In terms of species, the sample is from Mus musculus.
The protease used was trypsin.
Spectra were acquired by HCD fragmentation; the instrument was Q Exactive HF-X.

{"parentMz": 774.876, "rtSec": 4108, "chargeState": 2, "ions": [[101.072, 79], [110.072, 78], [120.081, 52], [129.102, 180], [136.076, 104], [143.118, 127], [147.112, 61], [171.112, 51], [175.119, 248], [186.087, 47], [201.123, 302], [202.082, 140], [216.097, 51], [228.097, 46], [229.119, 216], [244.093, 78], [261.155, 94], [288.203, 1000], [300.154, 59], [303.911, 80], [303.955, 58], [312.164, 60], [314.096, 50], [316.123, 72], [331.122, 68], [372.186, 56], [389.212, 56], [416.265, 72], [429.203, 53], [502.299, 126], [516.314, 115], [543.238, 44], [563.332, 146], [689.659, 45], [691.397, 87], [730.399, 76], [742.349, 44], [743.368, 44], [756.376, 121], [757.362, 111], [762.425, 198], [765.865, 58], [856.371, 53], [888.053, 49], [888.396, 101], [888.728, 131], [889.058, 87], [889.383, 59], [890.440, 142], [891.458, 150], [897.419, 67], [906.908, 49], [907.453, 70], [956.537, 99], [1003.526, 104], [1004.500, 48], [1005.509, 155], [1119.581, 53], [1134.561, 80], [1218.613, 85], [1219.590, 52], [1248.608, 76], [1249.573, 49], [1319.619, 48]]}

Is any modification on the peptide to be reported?
Yes, carbamidomethylation on C7.

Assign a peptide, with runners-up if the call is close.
{"SNESQLC[Carbamidomethyl]EVLQNK": "fairly high"}

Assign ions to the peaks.
mz,ion
129.102,y1-H2O
890.440,y7
202.082,b2
502.299,y4
1003.526,y8
261.155,y2
1218.613,y10
101.072,imm Q
730.399,y6
331.122,b3
147.112,y1
765.865,precursor-H2O++
372.186,y3-NH3
389.212,y3
314.096,b3-NH3
Looks chimeric with: DIANENEAQFQIR (2+, m/z 774.38): y1 175.119, b2 229.119, y2 288.203, b3 300.154, b5 543.238, y4 563.332, y6 762.425, y8 1005.509